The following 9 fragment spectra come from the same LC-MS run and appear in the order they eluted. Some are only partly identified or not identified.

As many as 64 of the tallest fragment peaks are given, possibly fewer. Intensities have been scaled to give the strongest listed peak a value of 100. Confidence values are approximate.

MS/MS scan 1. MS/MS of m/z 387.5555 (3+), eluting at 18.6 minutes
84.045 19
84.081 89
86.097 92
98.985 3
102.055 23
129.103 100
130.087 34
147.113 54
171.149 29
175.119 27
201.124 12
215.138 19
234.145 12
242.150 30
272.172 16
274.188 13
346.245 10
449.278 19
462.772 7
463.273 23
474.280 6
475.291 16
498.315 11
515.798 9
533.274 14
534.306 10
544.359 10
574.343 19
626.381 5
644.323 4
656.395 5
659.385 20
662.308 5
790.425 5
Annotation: 147.113 [y1+]; 346.245 [y3+]; 475.291 [y4+]; 790.425 [y7+]; 129.103 [y1-H2O+]; 130.087 [y1-NH3+]; 201.124 [y2-NH3+]; 84.045 [immonium E-H2O]; 84.081 [immonium K-NH3]; 86.097 [immonium L/I]; 102.055 [immonium E]
Suggested sequence: KELSEVEKAK (prob. 0.90)
Molecular formula: C50H89N13O18; Calculated mass: 1159.6449 Da; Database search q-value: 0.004; Residues the ladder does not order: K1-L3, S4-V6, K8-A9

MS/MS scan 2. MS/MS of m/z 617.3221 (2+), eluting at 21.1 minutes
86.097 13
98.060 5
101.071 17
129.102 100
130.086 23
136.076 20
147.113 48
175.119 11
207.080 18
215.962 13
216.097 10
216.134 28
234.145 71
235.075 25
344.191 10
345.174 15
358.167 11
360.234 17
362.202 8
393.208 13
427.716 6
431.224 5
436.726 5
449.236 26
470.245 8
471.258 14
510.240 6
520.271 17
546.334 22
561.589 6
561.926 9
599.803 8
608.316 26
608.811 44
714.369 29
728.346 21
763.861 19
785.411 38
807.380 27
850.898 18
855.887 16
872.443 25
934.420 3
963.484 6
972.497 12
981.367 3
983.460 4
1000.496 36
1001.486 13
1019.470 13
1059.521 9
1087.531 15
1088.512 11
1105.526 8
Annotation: 147.113 [y1+]; 234.145 [y2+]; 362.202 [y3+]; 449.236 [y4+]; 520.271 [y5+]; 963.484 [y9+]; 470.245 [b4+]; 714.369 [b6+]; 785.411 [b7+]; 393.208 [b7++]; 872.443 [b8+]; 436.726 [b8++]; 1000.496 [b9+]; 1087.531 [b10+]; 129.102 [y1-H2O+]; 130.086 [y1-NH3+]; 216.134 [y2-H2O+]; 344.191 [y3-H2O+]; 345.174 [y3-NH3+]; 431.224 [y4-H2O+]; 427.716 [b8-H2O++]; 983.460 [b9-NH3+]; 608.316 [precursor-H2O++]; 608.811 [precursor-NH3++]; 216.097 [internal-SQ]; 86.097 [immonium L/I]; 101.071 [immonium Q]
Suggested sequence: NRAQMLASQSK (prob. 0.99)
Molecular formula: C49H88N18O17S; Calculated mass: 1232.6296 Da; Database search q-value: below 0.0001; Residues the ladder does not order: N1-R2, A3-Q4, M5-L6

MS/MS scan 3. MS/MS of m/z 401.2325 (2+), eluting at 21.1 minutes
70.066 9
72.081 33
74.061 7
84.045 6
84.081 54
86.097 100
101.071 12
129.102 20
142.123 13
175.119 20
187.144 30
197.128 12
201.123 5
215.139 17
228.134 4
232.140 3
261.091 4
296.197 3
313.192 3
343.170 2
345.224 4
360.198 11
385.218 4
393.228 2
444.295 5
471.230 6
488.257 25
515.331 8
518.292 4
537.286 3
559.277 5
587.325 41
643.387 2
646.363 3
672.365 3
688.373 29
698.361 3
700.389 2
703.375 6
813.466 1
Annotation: 175.119 [y1+]; 232.140 [y2+]; 360.198 [y3+]; 488.257 [y4+]; 587.325 [y5+]; 688.373 [y6+]; 215.139 [b2+]; 343.170 [y3-NH3+]; 471.230 [y4-NH3+]; 197.128 [b2-H2O+]; 296.197 [b3-H2O+]; 187.144 [a2+]; 201.123 [internal-TV]; 228.134 [internal-VQ]; 72.081 [immonium V]; 74.061 [immonium T]; 84.045 [immonium Q-NH3]; 86.097 [immonium L/I]; 101.071 [immonium Q]
Suggested sequence: ITVQQGR (prob. 0.99)
Molecular formula: C33H60N12O11; Calculated mass: 800.4505 Da; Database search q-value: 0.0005; Residues the ladder does not order: none

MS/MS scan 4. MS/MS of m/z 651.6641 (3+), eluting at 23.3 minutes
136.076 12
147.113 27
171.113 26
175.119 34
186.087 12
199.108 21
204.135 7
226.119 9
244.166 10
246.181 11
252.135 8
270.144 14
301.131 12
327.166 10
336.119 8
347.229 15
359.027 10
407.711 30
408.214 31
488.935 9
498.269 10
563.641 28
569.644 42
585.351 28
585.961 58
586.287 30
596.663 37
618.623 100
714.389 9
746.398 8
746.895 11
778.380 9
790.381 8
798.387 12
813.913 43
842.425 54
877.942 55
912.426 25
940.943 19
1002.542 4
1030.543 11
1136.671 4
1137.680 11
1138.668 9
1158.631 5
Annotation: 147.113 [y1+]; 246.181 [y2+]; 813.913 [y15++]; 842.425 [y16++]; 877.942 [y17++]; 199.108 [b2+]; 270.144 [b3+]; 327.166 [b4+]; 252.135 [b3-H2O+]; 171.113 [a2+]; 226.119 [internal-PAG]
Suggested sequence: TPAGPGTADSQRPREDAVK (prob. 0.90)
Molecular formula: C80H133N27O30; Calculated mass: 1951.9712 Da; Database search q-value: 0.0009; Residues the ladder does not order: T1-P2, P5-A17

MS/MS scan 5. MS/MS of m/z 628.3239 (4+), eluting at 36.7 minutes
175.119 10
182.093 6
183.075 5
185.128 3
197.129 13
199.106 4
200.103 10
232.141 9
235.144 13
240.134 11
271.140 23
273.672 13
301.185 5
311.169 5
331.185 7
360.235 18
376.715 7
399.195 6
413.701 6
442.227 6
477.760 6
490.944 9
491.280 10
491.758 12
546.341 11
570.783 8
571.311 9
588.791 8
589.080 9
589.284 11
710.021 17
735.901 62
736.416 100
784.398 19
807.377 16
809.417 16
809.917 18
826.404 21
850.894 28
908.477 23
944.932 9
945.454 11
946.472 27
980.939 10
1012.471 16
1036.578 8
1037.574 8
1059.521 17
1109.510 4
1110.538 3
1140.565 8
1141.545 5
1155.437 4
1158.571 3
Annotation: 399.195 [y3+]; 200.103 [y3++]; 826.404 [y7+]; 413.701 [y7++]; 1012.471 [y9+]; 1140.565 [y10+]; 570.783 [y10++]; 271.140 [b3+]; 442.227 [b9-NH3++]
Suggested sequence: AAQLAESKTDELIKDAPTTQHDK (prob. 0.60)

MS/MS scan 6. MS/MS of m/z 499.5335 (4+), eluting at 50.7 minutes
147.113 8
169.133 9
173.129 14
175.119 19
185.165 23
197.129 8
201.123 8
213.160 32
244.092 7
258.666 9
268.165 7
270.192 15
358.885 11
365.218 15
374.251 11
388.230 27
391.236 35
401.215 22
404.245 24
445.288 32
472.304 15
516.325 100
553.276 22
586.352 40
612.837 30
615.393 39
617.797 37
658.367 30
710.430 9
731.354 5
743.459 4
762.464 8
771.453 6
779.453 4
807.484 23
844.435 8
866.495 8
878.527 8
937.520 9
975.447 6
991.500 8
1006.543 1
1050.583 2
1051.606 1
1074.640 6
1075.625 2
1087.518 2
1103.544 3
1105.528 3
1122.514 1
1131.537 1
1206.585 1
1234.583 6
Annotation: 175.119 [y1+]; 401.215 [y3+]; 779.453 [y6+]; 937.520 [y8+]; 612.837 [y11++]; 270.192 [b2+]; 658.367 [b6+]; 771.453 [b7+]; 743.459 [a7+]
Suggested sequence: RLPFGSLSSLASLHKPER (prob. 0.90)
Molecular formula: C89H147N27O25; Calculated mass: 1994.1061 Da; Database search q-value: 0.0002; Residues the ladder does not order: R1-L2, P3-S6, S8-L10, A11-S12, L13-K15, P16-E17

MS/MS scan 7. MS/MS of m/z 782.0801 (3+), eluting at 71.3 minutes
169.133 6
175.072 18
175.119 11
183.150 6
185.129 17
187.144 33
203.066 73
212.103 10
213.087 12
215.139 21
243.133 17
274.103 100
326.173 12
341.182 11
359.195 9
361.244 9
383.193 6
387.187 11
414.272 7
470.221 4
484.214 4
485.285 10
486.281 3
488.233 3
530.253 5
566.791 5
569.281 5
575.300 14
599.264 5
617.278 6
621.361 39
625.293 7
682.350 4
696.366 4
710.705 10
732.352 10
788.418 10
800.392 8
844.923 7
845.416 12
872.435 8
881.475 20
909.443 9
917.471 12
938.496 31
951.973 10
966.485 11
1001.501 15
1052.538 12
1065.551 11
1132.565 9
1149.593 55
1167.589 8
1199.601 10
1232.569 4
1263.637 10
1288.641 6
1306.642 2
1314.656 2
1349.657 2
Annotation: 917.471 [y7+]; 1288.641 [y10+]; 844.923 [y14++]; 909.443 [y15++]; 1001.501 [y17++]; 1065.551 [y18++]; 710.705 [y18+++]; 215.139 [b2+]; 414.272 [b4+]; 187.144 [a2+]
Suggested sequence: TLKAIEEGTLEEIEEEVRQK (prob. 0.90)
Molecular formula: C100H170N26O38; Calculated mass: 2343.2169 Da; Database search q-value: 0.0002; Residues the ladder does not order: T1-L2, E7-L10, E11-I13, E14-K20
Looks chimeric with: SDALETLGFLNHYQM(+15.99)KNPNGPYPYTLK (4+), giving 203.066 [b2+]; 274.103 [b3+]; 361.244 [y3+]; 387.187 [b4+]; 617.278 [b6+]; 621.361 [y5+]; 881.475 [y7+]; 938.496 [y8+]; 1052.538 [y9+]; 1149.593 [y10+]; 1263.637 [y11+]

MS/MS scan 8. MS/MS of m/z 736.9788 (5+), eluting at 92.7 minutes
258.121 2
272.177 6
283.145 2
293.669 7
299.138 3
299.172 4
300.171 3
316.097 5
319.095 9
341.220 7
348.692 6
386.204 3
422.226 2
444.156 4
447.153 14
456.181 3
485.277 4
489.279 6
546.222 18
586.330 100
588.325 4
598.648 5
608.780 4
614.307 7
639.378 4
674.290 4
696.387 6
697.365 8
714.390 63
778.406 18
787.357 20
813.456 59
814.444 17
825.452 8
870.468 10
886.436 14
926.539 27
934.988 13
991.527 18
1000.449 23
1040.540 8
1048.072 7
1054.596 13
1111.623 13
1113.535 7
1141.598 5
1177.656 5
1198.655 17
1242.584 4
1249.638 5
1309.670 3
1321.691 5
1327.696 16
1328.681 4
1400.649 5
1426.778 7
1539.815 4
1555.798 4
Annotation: 1321.691 [y11+]; 1555.798 [y13+]; 778.406 [y13++]; 870.468 [y15++]; 934.988 [y16++]; 991.527 [y17++]; 1048.072 [y18++]; 1000.449 [b8+]; 1113.535 [b9+]; 1242.584 [b10+]; 1400.649 [b12+]; 299.138 [a2+]
Suggested sequence: YYMRDVTAIESAWLLELAPHFYQQGTHLSLK (prob. 0.90)
Molecular formula: C171H254N42O47S; Calculated mass: 3679.8497 Da; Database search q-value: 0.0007; Residues the ladder does not order: Y1-A8, S11-A12, L17-A18, P19-H20, F21-K31

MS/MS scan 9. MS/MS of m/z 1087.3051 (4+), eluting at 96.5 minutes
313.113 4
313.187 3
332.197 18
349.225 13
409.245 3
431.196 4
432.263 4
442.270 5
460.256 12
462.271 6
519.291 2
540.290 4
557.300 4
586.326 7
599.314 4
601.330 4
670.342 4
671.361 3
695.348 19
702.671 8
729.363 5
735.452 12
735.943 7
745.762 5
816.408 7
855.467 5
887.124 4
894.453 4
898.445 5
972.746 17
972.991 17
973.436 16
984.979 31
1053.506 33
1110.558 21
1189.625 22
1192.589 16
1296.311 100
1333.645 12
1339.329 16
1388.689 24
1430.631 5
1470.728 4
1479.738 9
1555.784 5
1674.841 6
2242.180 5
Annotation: 695.348 [y11++]; 816.408 [y13++]; 984.979 [y16++]; 1053.506 [y17++]; 702.671 [y17+++]; 1192.589 [y30+++]; 1296.311 [y33+++]; 332.197 [b3+]; 460.256 [b4+]; 894.453 [b16++]; 1189.625 [b21++]; 1339.329 [b35+++]; 1555.784 [b14-H2O+]; 432.263 [a4+]; 409.245 [internal-PLTP]
Suggested sequence: ALFQPLTPGSREFEDVLNILHSSYLEPSSVTYFNYRR (prob. 0.90)
Molecular formula: C199H297N51O59; Calculated mass: 4345.1808 Da; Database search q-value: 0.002; Residues the ladder does not order: A1-F3, P5-T7, P8-V16, L17-L20, S22-Y24, L25-E26, P27-Y35

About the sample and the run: The material is from Mus musculus. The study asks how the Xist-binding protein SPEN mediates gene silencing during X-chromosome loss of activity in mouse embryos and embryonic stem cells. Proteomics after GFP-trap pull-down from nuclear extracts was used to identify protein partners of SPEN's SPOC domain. Protease used: trypsin. Measured on Q Exactive HF-X (HCD).